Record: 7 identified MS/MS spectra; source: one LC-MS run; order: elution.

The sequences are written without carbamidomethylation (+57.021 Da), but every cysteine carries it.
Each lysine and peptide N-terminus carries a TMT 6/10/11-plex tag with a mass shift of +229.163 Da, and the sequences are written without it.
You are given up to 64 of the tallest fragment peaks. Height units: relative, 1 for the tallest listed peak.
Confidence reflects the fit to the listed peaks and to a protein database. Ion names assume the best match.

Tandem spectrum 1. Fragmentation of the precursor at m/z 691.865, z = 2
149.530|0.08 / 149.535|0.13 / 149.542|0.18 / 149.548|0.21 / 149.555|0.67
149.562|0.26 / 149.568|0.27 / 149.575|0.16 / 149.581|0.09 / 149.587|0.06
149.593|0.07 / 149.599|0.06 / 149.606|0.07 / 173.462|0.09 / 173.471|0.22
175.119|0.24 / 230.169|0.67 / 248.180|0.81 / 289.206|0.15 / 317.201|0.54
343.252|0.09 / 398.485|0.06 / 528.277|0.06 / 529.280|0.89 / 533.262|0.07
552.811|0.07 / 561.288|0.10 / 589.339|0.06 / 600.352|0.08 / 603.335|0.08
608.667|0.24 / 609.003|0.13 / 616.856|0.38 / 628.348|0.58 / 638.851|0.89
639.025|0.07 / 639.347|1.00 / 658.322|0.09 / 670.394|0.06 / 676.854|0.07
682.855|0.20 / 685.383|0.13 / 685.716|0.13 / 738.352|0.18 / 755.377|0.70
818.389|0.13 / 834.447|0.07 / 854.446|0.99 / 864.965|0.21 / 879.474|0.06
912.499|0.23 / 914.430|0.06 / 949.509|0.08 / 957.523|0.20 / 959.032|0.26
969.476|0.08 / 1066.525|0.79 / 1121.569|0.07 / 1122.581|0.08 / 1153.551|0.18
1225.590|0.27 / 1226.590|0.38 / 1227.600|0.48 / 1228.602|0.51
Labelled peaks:
175.119 → y1+
230.169 → whole tag
289.206 → a1+
317.201 → b1+
529.280 → b3+
600.352 → a4+
628.348 → b4+
658.322 → y6+
682.855 → precursor-H2O++
738.352 → y7-NH3+
755.377 → y7+
854.446 → y8+
879.474 → b7+
969.476 → y9+
1066.525 → y10+
Candidate: SPDVPPGSNQR (high)
Modified residues: only the fixed ones
Residues the ladder does not order: P6-G7, S8-Q10

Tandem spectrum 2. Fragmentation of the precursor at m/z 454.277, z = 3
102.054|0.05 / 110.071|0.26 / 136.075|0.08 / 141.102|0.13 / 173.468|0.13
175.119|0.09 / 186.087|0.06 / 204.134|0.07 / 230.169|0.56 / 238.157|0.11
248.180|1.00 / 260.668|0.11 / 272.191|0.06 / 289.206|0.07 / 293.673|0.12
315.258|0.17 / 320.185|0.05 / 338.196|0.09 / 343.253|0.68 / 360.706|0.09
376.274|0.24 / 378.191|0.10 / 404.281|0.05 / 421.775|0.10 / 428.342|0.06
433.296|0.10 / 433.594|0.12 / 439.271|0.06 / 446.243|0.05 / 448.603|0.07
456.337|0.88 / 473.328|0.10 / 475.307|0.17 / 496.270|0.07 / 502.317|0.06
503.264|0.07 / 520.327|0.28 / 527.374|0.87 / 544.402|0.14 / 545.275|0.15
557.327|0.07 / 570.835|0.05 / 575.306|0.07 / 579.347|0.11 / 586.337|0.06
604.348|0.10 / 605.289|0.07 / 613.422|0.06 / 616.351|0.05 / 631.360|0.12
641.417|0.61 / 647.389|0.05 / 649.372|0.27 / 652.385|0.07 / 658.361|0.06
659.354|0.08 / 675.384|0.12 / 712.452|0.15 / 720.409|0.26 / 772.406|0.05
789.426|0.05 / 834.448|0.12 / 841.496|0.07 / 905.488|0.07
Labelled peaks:
230.169 → whole tag
315.258 → a1+
343.253 → b1+
360.706 → y4++
376.274 → y1+
428.342 → a2+
448.603 → precursor-NH3+++
456.337 → b2+
527.374 → b3+
613.422 → a4+
641.417 → b4+
720.409 → y4+
834.448 → y5+
905.488 → y6+
Candidate: LLANTQDK (fairly high)
Modified residues: only the fixed ones
Residues the ladder does not order: T5-D7

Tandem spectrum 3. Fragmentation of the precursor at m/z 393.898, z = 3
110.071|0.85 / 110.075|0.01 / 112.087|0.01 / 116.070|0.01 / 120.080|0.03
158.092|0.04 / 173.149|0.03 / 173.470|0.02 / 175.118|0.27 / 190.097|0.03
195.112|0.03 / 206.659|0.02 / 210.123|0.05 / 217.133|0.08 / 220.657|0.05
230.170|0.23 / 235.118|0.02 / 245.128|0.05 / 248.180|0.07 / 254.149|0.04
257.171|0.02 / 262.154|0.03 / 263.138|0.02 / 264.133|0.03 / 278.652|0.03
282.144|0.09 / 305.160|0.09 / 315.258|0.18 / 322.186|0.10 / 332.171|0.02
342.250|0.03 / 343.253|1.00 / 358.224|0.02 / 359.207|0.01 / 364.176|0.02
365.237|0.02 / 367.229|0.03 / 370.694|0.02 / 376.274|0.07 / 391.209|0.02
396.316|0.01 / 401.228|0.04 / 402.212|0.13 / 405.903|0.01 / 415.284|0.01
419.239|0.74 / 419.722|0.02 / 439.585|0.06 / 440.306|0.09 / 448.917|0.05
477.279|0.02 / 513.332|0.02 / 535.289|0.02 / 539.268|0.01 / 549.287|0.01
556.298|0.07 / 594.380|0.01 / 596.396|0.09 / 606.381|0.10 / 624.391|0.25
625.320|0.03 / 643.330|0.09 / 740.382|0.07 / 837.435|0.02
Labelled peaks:
110.071 → Imm-H
112.087 → Imm-R-NH3
120.080 → Imm-F
158.092 → y1-NH3+
175.118 → y1+
195.112 → internal PP
210.123 → y3++
217.133 → internal PF-CO
230.170 → whole tag
235.118 → internal HP
245.128 → internal PF
264.133 → internal PPS-H2O
278.652 → y4++
282.144 → internal PPS
305.160 → y2-NH3+
315.258 → a1+
322.186 → y2+
343.253 → b1+
370.694 → y6++
401.228 → y3-H2O+
402.212 → y3-NH3+
419.239 → y3+
440.306 → b2+
539.268 → y4-NH3+
556.298 → y4+
596.396 → a4+
606.381 → b4-H2O+
624.391 → b4+
625.320 → y5-H2O+
643.330 → y5+
740.382 → y6+
837.435 → y7+
Candidate: LPPSHPFR (high)
Modified residues: only the fixed ones
Residues the ladder does not order: none

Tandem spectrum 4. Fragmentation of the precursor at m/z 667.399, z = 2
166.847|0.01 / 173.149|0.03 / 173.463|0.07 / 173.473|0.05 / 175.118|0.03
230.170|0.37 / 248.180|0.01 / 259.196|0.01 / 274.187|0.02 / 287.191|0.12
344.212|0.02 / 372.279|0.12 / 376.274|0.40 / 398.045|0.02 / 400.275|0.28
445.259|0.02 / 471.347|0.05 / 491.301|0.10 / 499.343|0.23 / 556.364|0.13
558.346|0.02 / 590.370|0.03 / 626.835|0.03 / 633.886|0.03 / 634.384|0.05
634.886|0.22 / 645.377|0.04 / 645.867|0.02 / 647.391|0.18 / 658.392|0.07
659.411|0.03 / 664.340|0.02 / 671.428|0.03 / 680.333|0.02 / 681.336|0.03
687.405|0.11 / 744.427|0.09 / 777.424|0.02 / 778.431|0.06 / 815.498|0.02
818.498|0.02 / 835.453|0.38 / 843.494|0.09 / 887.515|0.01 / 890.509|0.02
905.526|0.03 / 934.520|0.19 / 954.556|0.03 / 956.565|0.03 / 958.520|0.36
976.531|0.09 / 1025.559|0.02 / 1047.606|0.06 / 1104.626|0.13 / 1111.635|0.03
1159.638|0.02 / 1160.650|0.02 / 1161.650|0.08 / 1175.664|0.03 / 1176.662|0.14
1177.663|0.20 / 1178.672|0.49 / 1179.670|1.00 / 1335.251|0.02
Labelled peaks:
230.170 → whole tag
259.196 → a1+
287.191 → b1+
372.279 → a2+
376.274 → y1+
400.275 → b2+
471.347 → a3+
491.301 → y2+
499.343 → b3+
556.364 → b4+
590.370 → y3+
647.391 → y4+
658.392 → precursor-H2O++
659.411 → a5+
687.405 → b5+
744.427 → b6+
778.431 → y5+
815.498 → a7+
835.453 → y6+
843.494 → b7+
934.520 → y7+
958.520 → b8+
1047.606 → y8+
Candidate: GLVGMGVDK (high)
Modified residues: only the fixed ones
Residues the ladder does not order: none
Another precursor seems to contribute: NTIIFSPTGR (2+, m/z 667.89): y1+ 175.118, b2+ 445.259, b3+ 558.346, y6+ 664.340, b4+ 671.428, y7+ 777.424, b5+ 818.498, y8+ 890.509, b6+ 905.526, b9+ 1160.650

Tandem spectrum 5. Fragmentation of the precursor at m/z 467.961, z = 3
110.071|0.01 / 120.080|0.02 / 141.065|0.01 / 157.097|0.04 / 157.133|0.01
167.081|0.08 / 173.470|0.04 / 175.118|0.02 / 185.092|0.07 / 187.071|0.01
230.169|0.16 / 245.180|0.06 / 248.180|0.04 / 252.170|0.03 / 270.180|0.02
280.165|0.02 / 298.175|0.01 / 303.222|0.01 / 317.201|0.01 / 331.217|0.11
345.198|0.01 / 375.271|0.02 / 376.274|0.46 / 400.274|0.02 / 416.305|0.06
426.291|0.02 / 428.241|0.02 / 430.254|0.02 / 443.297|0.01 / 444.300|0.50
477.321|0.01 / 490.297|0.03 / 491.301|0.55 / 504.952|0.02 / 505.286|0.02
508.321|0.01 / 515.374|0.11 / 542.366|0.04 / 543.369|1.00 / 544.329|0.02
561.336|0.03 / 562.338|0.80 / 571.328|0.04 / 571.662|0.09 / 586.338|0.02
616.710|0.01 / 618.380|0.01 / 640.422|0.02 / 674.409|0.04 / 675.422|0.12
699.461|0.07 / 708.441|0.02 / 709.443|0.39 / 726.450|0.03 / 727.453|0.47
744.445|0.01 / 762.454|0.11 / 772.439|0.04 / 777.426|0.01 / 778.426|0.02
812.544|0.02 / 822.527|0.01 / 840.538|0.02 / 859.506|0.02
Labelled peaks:
157.097 → internal PS-CO
167.081 → internal PS-H2O
185.092 → internal PS
187.071 → internal AD
230.169 → whole tag
280.165 → internal PSI-H2O
298.175 → internal PSI
303.222 → a1+
331.217 → b1+
376.274 → y1+
416.305 → a2+
426.291 → b2-H2O+
430.254 → y6++
444.300 → b2+
491.301 → y2+
515.374 → a3+
543.369 → b3+
544.329 → y3-H2O+
562.338 → y3+
640.422 → b4+
675.422 → y4+
699.461 → a5+
709.443 → b5-H2O+
727.453 → b5+
744.445 → y5-H2O+
762.454 → y5+
812.544 → a6+
822.527 → b6-H2O+
840.538 → b6+
859.506 → y6+
Candidate: TLVPSIADK (high)
Modified residues: only the fixed ones
Residues the ladder does not order: none

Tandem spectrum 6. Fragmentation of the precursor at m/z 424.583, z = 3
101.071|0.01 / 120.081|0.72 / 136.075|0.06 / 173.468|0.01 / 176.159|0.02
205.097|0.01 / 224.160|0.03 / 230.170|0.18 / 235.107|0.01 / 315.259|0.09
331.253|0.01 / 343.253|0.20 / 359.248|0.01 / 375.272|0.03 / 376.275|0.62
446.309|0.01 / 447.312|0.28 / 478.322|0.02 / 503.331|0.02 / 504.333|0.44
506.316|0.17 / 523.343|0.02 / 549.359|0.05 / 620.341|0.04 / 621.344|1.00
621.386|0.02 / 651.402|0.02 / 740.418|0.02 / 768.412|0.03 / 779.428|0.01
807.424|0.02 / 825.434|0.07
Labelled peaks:
120.081 → Imm-F
136.075 → Imm-Y
205.097 → internal FG
224.160 → y2++
230.170 → whole tag
315.259 → a1+
343.253 → b1+
359.248 → y1-NH3+
376.275 → y1+
447.312 → y2+
478.322 → a2+
504.333 → y3+
506.316 → b2+
621.344 → b3+
651.402 → y4+
740.418 → a4+
768.412 → b4+
807.424 → b5-H2O+
825.434 → b5+
Candidate: IYDFGAK (high)
Modified residues: only the fixed ones
Residues the ladder does not order: none

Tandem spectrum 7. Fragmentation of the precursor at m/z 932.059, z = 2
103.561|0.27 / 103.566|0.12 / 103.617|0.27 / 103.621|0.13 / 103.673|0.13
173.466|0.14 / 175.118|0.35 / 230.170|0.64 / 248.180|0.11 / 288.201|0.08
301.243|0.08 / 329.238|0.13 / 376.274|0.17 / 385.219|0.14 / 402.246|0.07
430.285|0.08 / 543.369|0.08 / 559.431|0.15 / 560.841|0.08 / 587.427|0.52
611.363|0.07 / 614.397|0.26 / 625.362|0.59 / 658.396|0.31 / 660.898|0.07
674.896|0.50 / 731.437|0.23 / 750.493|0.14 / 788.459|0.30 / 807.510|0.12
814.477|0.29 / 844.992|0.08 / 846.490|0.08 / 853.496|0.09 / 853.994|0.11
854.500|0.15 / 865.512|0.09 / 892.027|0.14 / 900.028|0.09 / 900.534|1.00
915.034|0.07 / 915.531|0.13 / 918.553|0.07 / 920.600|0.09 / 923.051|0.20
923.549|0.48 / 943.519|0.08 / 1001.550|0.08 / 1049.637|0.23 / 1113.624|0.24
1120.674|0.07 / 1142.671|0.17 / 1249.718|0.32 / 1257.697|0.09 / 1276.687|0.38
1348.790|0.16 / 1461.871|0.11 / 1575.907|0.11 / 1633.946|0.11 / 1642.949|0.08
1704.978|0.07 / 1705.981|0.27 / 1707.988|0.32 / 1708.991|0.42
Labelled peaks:
175.118 → y1+
230.170 → whole tag
288.201 → y2+
385.219 → y3-NH3+
402.246 → y3+
559.431 → a1+
560.841 → b6++
587.427 → b1+
614.397 → y5+
625.362 → b7++
674.896 → b8++
731.437 → b9++
750.493 → b2+
788.459 → b10++
807.510 → b3+
814.477 → y7+
920.600 → b4+
923.051 → precursor-H2O++
923.549 → precursor-NH3++
943.519 → y8+
1049.637 → b5+
1113.624 → y10+
1120.674 → b6+
1249.718 → b7+
1276.687 → y11+
1348.790 → b8+
1461.871 → b9+
1575.907 → b10+
Candidate: KYGIEAEVINLR (high)
Modified residues: only the fixed ones
Residues the ladder does not order: none

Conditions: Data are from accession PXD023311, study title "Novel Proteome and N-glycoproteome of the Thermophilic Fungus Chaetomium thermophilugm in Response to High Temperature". The material is from Thermochaetoides thermophila. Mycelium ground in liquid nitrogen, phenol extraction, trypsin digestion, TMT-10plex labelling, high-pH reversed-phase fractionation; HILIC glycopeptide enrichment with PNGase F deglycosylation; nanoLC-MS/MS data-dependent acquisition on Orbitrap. Recorded for this sample: strain: CGMCC 3.17990; material: mycelium; medium: CCM medium; time: 3 days growth; temperature: 30, 50 and 55 °C mixed in one TMT set; fraction: 12. Peptides were produced with trypsin as the protease. Data were collected with HCD fragmentation on Q Exactive Plus.